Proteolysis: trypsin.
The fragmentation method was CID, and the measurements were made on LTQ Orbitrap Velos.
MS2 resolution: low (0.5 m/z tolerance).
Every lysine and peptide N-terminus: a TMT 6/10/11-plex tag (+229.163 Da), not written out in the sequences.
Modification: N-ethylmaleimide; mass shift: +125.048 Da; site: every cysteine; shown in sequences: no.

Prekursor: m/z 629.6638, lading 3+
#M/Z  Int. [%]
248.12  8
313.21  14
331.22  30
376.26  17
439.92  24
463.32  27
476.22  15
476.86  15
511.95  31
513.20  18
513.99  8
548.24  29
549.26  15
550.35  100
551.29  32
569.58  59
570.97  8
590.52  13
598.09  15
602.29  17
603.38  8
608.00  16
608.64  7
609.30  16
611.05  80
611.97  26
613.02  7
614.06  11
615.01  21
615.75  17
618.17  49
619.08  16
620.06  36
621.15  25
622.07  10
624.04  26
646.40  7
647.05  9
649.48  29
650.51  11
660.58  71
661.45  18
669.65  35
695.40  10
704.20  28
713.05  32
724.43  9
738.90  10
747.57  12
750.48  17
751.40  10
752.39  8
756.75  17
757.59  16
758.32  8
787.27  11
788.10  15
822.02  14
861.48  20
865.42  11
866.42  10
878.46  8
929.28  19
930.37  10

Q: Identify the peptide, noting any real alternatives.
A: ECHLNADTVSSK
Assignment confidence: confident
Other contenders: nothing close

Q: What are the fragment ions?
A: 331.22 = a1; 376.26 = y1; 463.32 = y2; 476.22 = b5²⁺; 511.95 = b6²⁺; 550.35 = y3; 551.29 = y3 isotope; 569.58 = b7²⁺; 611.05 = b8-H2O²⁺; 620.06 = b8²⁺; 649.48 = y4; 650.51 = y4 isotope; 660.58 = b9-H2O²⁺; 669.65 = b9²⁺; 713.05 = b10²⁺; 724.43 = b3; 750.48 = y5; 751.40 = y5 isotope; 865.42 = y6